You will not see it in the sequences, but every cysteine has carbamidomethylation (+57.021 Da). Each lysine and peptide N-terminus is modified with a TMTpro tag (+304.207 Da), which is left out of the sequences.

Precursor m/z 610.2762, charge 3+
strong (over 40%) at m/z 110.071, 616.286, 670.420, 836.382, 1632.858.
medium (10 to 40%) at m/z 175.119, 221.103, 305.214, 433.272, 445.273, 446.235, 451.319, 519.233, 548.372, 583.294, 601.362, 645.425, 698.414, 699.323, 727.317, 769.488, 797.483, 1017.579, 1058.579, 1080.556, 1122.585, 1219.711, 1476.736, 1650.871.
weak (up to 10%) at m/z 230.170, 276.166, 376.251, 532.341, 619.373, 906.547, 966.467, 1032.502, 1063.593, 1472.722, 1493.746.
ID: AGVS[Phospho]PVHT[Phospho]PPSCR (0.99)
PTMs: phosphorylation on S4 and phosphorylation on T8 | Formula: C65[13C]7H120N20[15N]2O27P2S | Calculated mass: 1827.8065 Da | Mass error: +0.2 ppm | Intensity explained: 50% | Backbone bonds with an ion: 6 of 12 | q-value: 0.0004 | Protein: WW domain binding protein 1, isoform CRA_b (Wbp1, A6IAK6) | Taxon: Rattus norvegicus | Neutral mass: 1827.807 Da | Residues the ladder does not order: S4-T8, P10-C12
Marked peaks:
  616.29 y_5
  110.07 Imm-H
  836.38 y_7-H3PO4
  797.48 b_6-H3PO4
  601.36 b_4-H3PO4
  699.32 y_6-H3PO4
  698.41 b_5-H3PO4
  175.12 y_1
  519.23 y_4
  305.21 cleaved tag
  433.27 b_2
  532.34 b_3
  376.25 b_1

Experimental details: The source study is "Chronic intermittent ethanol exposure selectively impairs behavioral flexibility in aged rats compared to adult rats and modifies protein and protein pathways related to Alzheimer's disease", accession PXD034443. The sample comes from Rattus norvegicus. Sample conditions: material: hippocampus; time: aged (70 weeks old at start); extract: phosphopeptide enrichment; tmt mix: ethanol gavage and water gavage rats; fraction: 4. Proteolysis: trypsin. Instrument for these spectra: Q Exactive HF.